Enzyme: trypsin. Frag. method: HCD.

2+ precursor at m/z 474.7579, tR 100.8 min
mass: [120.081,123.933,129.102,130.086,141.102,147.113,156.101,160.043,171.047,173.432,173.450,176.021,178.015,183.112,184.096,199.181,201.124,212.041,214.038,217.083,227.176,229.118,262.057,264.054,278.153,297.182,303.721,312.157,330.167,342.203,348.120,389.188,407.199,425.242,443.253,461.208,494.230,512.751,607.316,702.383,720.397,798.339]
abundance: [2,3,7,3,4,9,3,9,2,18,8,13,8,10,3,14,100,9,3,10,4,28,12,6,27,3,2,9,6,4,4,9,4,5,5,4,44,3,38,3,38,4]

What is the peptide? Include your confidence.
{"DLLISEMK": "firm"}

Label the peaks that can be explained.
{"129.102": "y1-H2O", "130.086": "y1-NH3", "147.113": "y1", "199.181": "internal LL-CO", "201.124": "a2", "217.083": "internal SE", "227.176": "internal LL", "229.118": "b2", "278.153": "y2", "312.157": "internal ISE-H2O", "330.167": "internal ISE", "342.203": "b3", "348.120": "internal SEM", "389.188": "y3-H2O", "407.199": "y3", "443.253": "internal LISE", "461.208": "internal ISEM", "494.230": "y4", "607.316": "y5", "702.383": "y6-H2O", "720.397": "y6"}

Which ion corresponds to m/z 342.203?
The peak at m/z 342.203 is the ion b3, which here means the first 3 residues (DLL), charge 1+.

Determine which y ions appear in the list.
y1, y2, y3, y4, y5 and y6.

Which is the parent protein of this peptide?
SANT and BTB domain regulator of class switch recombination (Sanbr, Q68FF0), residues 167 to 174.

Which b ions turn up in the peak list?
b2 and b3.